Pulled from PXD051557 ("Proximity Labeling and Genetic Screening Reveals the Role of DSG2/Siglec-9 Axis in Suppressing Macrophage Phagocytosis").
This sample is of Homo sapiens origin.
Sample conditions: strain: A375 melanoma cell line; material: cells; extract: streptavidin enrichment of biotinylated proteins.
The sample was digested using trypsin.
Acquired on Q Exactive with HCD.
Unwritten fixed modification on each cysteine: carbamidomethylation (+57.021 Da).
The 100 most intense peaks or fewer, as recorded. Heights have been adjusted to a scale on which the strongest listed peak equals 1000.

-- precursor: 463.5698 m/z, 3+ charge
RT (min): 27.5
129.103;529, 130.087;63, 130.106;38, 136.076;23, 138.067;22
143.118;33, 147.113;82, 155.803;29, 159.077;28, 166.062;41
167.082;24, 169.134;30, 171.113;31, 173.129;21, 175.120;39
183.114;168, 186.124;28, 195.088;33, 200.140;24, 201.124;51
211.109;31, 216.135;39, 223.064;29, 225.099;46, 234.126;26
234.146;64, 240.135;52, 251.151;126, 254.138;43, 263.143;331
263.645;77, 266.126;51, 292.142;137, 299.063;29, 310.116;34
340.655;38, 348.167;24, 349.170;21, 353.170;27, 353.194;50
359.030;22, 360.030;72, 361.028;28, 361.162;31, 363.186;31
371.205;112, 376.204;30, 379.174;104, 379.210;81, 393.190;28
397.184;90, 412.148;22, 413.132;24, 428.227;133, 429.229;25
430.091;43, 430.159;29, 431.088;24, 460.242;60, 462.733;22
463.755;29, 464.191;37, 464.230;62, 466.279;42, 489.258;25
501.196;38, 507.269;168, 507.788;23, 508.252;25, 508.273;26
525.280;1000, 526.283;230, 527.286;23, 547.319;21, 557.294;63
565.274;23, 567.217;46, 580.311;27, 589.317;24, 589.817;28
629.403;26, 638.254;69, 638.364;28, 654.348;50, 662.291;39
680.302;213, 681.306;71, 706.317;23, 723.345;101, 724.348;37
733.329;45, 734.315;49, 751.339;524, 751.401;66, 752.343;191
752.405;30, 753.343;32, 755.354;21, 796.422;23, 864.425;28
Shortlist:
* IHQEGDALPGHSK (0.99)
Modified residues: none
Elemental formula: C59H93N19O20
Theoretical neutral mass: 1387.6844 Da
Precursor error: +2.3 ppm
Share of listed intensity explained: 70%
Cleavages seen: 11 of 12
From protein: Lysine-rich nucleolar protein 1 (KNOP1, Q1ED39)
Residues: 218-230
Taxon: Homo sapiens
Neutral mass: 1387.688 Da
Fragment annotation:
525.28: y5
129.10: y1-18
751.34: b7
263.14: y5^2+
526.28: y5 M+1
680.30: b6
752.34: b7 M+1
507.27: y5-18
292.14: internal PGH
428.23: y4
251.15: b2
371.21: y3
379.17: internal PGHS
723.35: a7
147.11: y1
379.21: b3
263.65: y5^2+ M+1
681.31: b6 M+1
234.15: y2
130.09: y1-17
266.13: internal HQ
353.19: y3-18
734.32: b7-17
225.10: internal HS
733.33: b7-18
254.14: y5-18^2+
662.29: b6-18
216.14: y2-18
130.11: y1-18 M+1
340.66: b6^2+
724.35: a7 M+1
195.09: internal GH
753.34: b7 M+2
430.16: internal QEGD
864.43: b8
638.36: y6
508.27: y5-18 M+1
429.23: y4 M+1
508.25: b4
527.29: y5 M+2
565.27: b5